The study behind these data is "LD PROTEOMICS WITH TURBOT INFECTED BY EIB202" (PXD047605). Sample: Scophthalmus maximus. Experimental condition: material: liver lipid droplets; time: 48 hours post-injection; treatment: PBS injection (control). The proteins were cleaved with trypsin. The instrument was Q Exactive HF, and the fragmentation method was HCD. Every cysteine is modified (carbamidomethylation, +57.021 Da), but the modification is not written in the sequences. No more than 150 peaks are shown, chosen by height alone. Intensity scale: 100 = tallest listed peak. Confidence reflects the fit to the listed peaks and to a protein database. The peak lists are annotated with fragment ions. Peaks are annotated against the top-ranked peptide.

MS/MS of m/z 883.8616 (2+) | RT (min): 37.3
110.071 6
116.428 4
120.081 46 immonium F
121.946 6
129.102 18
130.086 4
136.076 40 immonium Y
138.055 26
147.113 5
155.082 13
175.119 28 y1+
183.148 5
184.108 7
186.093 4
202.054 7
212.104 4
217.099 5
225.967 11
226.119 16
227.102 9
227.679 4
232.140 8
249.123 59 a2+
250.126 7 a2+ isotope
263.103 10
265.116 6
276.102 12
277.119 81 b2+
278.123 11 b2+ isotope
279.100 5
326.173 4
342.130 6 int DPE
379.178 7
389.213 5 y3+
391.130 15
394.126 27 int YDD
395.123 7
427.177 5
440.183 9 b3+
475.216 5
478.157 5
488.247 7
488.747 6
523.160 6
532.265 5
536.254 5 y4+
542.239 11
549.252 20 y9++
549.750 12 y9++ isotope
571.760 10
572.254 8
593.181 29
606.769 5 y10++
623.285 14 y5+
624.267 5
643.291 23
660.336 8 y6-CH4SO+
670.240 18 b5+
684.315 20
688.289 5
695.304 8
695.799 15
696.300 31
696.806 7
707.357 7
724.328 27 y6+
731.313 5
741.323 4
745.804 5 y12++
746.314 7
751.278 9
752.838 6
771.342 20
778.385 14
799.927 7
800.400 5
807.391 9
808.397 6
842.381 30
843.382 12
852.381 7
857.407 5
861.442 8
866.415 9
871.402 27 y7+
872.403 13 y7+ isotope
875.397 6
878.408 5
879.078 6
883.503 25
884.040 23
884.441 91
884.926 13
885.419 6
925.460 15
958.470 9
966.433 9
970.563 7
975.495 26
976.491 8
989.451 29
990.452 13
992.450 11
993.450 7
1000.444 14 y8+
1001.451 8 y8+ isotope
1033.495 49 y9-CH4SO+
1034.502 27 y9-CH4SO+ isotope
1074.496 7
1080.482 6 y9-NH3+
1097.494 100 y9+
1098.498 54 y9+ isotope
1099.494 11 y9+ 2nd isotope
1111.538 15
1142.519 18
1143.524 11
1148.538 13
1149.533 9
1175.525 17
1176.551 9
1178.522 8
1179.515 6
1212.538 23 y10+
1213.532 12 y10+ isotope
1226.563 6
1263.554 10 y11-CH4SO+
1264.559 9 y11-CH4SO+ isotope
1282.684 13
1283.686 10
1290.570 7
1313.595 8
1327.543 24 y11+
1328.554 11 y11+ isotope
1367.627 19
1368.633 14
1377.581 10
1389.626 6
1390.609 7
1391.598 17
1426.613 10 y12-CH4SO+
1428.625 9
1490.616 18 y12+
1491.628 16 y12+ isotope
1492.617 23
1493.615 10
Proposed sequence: FEYDDPEFTSM(ox)VDR
Match confidence: near certain, 99%
Mods: oxidation on M11 | Formula: C77H107N17O29S | Bond coverage: 11 of 13 | Precursor neutral mass: 1765.709 Da | Order not fixed by the main ion series: F1-E2, V12-D13